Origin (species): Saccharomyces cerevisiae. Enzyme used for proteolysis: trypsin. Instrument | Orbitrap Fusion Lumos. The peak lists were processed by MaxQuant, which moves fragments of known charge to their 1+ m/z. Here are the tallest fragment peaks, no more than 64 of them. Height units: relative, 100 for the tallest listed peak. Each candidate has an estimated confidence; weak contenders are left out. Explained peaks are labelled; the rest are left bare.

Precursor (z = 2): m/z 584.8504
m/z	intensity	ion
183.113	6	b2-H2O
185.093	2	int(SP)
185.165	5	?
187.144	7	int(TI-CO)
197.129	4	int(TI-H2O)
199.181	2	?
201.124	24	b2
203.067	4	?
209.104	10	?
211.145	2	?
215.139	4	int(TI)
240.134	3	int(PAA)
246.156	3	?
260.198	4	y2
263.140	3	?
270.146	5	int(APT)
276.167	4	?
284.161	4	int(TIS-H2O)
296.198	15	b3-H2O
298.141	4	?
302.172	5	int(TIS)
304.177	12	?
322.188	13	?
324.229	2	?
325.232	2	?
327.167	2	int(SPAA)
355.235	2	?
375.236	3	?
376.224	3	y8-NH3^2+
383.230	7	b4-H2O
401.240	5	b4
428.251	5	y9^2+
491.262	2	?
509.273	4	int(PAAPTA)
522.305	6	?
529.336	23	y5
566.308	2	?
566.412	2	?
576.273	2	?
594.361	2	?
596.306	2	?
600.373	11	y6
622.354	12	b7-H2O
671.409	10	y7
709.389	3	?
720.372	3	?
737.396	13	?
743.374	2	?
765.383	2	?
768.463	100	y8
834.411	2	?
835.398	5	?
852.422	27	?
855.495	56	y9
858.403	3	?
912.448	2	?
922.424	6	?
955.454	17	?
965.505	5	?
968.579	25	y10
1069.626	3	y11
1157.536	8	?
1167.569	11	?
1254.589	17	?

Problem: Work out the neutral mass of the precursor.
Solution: Neutral mass: 1167.686 Da; formula: (m/z − 1.00728) × 2.

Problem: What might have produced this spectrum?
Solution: {"VTISPAAPTALK": "secure, 99%"}

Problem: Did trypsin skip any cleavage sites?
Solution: Zero missed sites.

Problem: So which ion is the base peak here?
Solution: m/z 768.463 is identified as y8, representing the last 8 residues (PAAPTALK), charge 1+.

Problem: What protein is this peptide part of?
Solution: U3 small nucleolar RNA-associated protein 10 (UTP10, P42945), residues 529 to 540.